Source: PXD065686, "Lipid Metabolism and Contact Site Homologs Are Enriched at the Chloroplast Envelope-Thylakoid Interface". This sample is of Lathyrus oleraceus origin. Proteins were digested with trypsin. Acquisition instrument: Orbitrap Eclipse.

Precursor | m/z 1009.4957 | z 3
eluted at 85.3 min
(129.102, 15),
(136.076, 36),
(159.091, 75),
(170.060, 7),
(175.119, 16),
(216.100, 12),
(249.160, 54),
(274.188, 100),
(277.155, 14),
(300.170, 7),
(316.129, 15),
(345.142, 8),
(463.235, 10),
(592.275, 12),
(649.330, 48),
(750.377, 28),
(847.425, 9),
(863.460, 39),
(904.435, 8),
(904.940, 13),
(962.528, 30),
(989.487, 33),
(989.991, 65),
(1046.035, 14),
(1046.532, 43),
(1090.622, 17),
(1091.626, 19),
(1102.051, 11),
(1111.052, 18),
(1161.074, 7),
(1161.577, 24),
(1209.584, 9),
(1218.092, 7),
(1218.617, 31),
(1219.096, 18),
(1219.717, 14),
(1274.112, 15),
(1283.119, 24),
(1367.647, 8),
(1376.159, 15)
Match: YLWENTEIGIDDEDDKKVLTPYDVR
Estimated probability: 0.99
Modified residues: none | Formula: C135H204N32O47 | Monoisotopic mass: 3025.4557 Da | Mass error: +3.2 ppm | Bond coverage: 14 of 24 | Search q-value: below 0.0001 | Protein match: Protein TRIGALACTOSYLDIACYLGLYCEROL 4, chloroplastic (KIW84_046252, A0A9D5AVA2) | Location: 261-285 | Protein's organism: Pisum sativum | Neutral mass: 3025.465 Da | Order not shown by the fragments: Y1-L2, T6-E7, G9-I10, D11-K16, P21-D23
Annotation:
(129.102, 15) (unknown),
(136.076, 36) (Imm-Y),
(159.091, 75) (Imm-W),
(170.060, 7) (unknown),
(175.119, 16) (y1),
(216.100, 12) (int NT),
(249.160, 54) (a2),
(274.188, 100) (y2),
(277.155, 14) (b2),
(300.170, 7) (int LW),
(316.129, 15) (int WE),
(345.142, 8) (int ENT),
(463.235, 10) (b3),
(592.275, 12) (b4),
(649.330, 48) (y5),
(750.377, 28) (y6),
(847.425, 9) (unknown),
(863.460, 39) (y7),
(904.435, 8) (y15++),
(904.940, 13) (y15++ 13C),
(962.528, 30) (y8),
(989.487, 33) (y17++),
(989.991, 65) (y17++ 13C),
(1046.035, 14) (y18++),
(1046.532, 43) (unknown),
(1090.622, 17) (y9),
(1091.626, 19) (y9 13C),
(1102.051, 11) (y19-NH3++),
(1111.052, 18) (unknown),
(1161.074, 7) (y20++),
(1161.577, 24) (unknown),
(1209.584, 9) (y21-NH3++),
(1218.092, 7) (y21++),
(1218.617, 31) (unknown),
(1219.096, 18) (unknown),
(1219.717, 14) (unknown),
(1274.112, 15) (y22-NH3++),
(1283.119, 24) (unknown),
(1367.647, 8) (unknown),
(1376.159, 15) (unknown)